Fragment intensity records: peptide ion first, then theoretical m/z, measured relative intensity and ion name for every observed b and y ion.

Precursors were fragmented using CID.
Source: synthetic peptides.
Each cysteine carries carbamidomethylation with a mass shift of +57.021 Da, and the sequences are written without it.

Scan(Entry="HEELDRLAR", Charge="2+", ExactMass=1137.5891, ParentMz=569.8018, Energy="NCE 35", mz=np.array([175.119,246.156,258.174,267.109,315.688,359.240,372.230,390.685,396.151,436.751,447.227,482.746,501.272,509.235,515.341,624.262,630.368,743.452,780.363,872.495,893.448,964.485,1001.537]), relInt=np.array([0.13,0.04,0.05,0.25,0.02,0.29,0.06,0.02,0.09,0.51,0.04,0.10,0.19,0.09,1.00,0.98,0.06,0.07,0.09,0.09,0.03,0.39,0.03]), label=["y1","y2","y4++","b2","y5++","y3","y6++","b6++","b3","y7++","b7++","b8++","y8++","b4","y4","b5","y5","y6","b6","y7","b7","b8","y8"])

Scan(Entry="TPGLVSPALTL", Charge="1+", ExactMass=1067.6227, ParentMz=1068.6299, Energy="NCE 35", mz=np.array([369.213,468.282,514.324,555.314,601.356,652.366,700.424,723.404,813.508,836.488,870.529,937.535,967.582]), relInt=np.array([0.05,0.12,0.46,0.15,0.48,0.04,0.07,0.17,0.03,0.82,0.23,1.00,0.09]), label=["b4","b5","y5","b6","y6","b7","y7","b8","y8","b9","y9","b10","y10"])

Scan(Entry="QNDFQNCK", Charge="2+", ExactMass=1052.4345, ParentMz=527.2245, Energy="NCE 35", mz=np.array([243.109,307.143,348.660,358.136,406.174,421.186,463.195,505.204,549.245,633.263,696.313,811.340,907.336,925.383]), relInt=np.array([0.12,0.31,0.12,0.12,0.25,1.00,0.12,0.62,0.75,0.12,0.31,0.44,0.06,0.12]), label=["b2","y2","y5++","b3","y6++","y3","y7++","b4","y4","b5","y5","y6","b7","y7"])

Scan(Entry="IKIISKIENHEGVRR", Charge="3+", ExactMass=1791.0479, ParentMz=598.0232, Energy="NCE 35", mz=np.array([242.186,244.159,355.270,434.231,468.354,487.310,498.752,555.386,588.859,619.342,653.380,662.858,683.481,719.400,775.942,809.475,839.989,867.454,925.608]), relInt=np.array([0.06,0.01,0.07,0.05,0.02,0.02,0.01,0.06,0.05,0.08,0.02,0.22,0.02,0.67,1.00,0.04,0.08,0.01,0.01]), label=["b2","y4++","b3","y7++","b4","y4","y8++","b5","b10++","y10++","b11++","y11++","b6","y12++","y13++","b14++","y14++","y7","b8"])

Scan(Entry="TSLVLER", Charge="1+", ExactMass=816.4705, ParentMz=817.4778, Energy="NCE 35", mz=np.array([302.171,304.162,401.239,417.246,514.324,516.314,629.398,643.366,716.430]), relInt=np.array([0.68,0.31,1.00,0.31,0.33,0.58,0.59,0.31,0.30]), label=["b3","y2","b4","y3","b5","y4","y5","b6","y6"])

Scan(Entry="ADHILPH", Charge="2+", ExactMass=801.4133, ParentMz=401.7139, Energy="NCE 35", mz=np.array([156.077,253.130,308.682,324.130,366.214,437.214,479.298,550.298,647.351]), relInt=np.array([0.20,0.20,1.00,0.89,0.23,0.11,0.17,0.11,0.09]), label=["y1","y2","y5++","b3","y3","b4","y4","b5","b6"])

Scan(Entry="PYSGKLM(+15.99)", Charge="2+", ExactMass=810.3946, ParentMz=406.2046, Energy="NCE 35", mz=np.array([166.053,261.123,279.137,348.155,357.678,464.254,533.272,551.286,646.356,714.349]), relInt=np.array([0.01,0.28,0.03,0.06,0.04,0.07,0.03,1.00,0.02,0.18]), label=["y1","b2","y2","b3","y6++","y4","b5","y5","b6","y6"])

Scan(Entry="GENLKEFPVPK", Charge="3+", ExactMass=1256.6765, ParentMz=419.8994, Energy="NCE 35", mz=np.array([147.113,187.071,220.647,244.166,271.650,294.181,301.114,336.172,343.234,358.703,409.706,414.198,440.287,458.232,479.292,507.766,536.313,542.293,556.293,587.355,600.835,671.336,716.398,818.404]), relInt=np.array([0.01,0.17,0.28,0.17,0.03,0.08,0.03,0.04,0.06,0.03,0.31,0.02,0.79,0.07,0.10,0.05,1.00,0.03,0.01,0.05,0.20,0.09,0.04,0.10]), label=["y1","b2","y4++","y2","b5++","y5++","b3","b6++","y3","y6++","b7++","b4","y4","b8++","y8++","b9++","y9++","b5","b10++","y5","y10++","b6","y6","b7"])